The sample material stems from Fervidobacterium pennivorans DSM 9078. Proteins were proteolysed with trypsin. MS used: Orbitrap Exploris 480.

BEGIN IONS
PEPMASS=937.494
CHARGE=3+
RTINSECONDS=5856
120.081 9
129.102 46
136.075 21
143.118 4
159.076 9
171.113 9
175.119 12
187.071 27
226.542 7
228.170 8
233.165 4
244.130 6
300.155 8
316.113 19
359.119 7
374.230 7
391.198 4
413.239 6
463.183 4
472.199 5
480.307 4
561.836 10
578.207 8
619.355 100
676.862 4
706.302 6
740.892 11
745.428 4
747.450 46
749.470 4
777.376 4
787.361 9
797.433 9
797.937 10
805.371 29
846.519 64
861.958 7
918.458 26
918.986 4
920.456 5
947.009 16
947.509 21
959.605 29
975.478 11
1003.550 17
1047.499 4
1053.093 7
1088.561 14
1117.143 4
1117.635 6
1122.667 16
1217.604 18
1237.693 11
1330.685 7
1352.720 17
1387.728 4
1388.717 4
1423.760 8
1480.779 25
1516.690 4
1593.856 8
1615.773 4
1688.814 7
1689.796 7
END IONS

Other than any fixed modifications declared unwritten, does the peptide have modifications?
Negative.

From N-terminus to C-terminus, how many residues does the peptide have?
Length: 25 residues.

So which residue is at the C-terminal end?
Arginine, symbol R.

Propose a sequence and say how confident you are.
GEEFDKVLGLELGADDYIVKPFSIR
Est. probability: 0.99
Other candidates: none

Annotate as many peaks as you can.
120.081 = imm. F, 136.075 = imm. Y, 143.118 = internal LG-CO, 159.076 = a2, 171.113 = internal LG, 175.119 = y1, 187.071 = b2, 228.170 = internal KV, 244.130 = internal DK, 300.155 = internal GLE, 316.113 = b3, 359.119 = internal GADD, 374.230 = y6++, 391.198 = internal FDK, 413.239 = internal LGLE, 463.183 = b4, 480.307 = y8++, 561.836 = y9++, 578.207 = b5, 619.355 = y5, 676.862 = y11++, 706.302 = b6, 740.892 = y13++, 747.450 = y6, 777.376 = a7, 787.361 = b7-H2O, 797.433 = y14++, 797.937 = y14++ M+1, 805.371 = b7, 846.519 = y7, 861.958 = y15++, 918.458 = b8, 947.009 = y17++, 947.509 = y17++ M+1, 959.605 = y8, 975.478 = b9, 1003.550 = y18++, 1053.093 = y19++, 1088.561 = b10, 1117.143 = y20++, 1117.635 = y20++ M+1, 1122.667 = y9, 1217.604 = b11, 1237.693 = y10, 1330.685 = b12, 1352.720 = y11, 1423.760 = y12, 1480.779 = y13, 1593.856 = y14, 1688.814 = b16

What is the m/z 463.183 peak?
The identity of the m/z 463.183 peak is b4: the first 4 residues (GEEF), charge 1+.

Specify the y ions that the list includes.
y1, y5, y6, y7, y8, y9, y10, y11, y12, y13, y14, y15, y17, y18, y19 and y20.